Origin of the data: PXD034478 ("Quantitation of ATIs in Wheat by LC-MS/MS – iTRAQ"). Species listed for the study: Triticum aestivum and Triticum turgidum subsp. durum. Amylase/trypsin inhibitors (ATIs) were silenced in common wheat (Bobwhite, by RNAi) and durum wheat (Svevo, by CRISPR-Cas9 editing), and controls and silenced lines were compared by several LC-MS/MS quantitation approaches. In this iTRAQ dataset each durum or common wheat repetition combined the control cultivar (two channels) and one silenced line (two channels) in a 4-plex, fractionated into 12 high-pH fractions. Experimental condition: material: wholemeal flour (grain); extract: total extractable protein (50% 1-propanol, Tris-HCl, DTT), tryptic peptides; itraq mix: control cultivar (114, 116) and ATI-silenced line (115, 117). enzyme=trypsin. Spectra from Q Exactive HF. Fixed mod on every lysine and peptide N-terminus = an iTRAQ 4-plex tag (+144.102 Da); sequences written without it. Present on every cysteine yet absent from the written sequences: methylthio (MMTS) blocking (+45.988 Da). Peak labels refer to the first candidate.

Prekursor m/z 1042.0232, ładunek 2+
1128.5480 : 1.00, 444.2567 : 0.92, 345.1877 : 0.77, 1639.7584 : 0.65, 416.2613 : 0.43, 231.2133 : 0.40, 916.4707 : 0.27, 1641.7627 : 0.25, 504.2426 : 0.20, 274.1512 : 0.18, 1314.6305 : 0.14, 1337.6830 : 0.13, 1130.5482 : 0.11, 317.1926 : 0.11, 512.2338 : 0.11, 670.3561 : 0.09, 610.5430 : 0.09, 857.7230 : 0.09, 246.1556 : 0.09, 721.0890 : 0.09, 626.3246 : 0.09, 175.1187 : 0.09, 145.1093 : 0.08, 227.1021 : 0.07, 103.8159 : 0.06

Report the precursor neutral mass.
Subtract 1.00728 from the m/z and multiply the result by 2: 2082.032 Da.

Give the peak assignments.
175.12 y1 +R, 504.24 y4 +EAE, 916.47 y8, 1128.55 y10 +PD, 1314.63 y12 +AD, 1639.76 y15 +PEV, 274.15 b1 +E, 345.19 b2 +A, 444.26 b3 +V, 670.36 b5 +PE, 246.16 a1, 317.19 a2, 416.26 a3, 227.10 internal PE, 512.23 internal PEVAD, 145.11 intact tag

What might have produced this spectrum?
EAVPEVADPDLALDEAER
ID confidence: 99%

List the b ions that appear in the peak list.
b1, b2, b3 and b5.

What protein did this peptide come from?
Uncharacterized protein (TRITD_6Av1G183810, A0A9R0Y6F9, Triticum turgidum), residues 164 to 181 (not unique: other genes encoding it, 3).

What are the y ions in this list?
y1, y4, y8, y10, y12 and y15.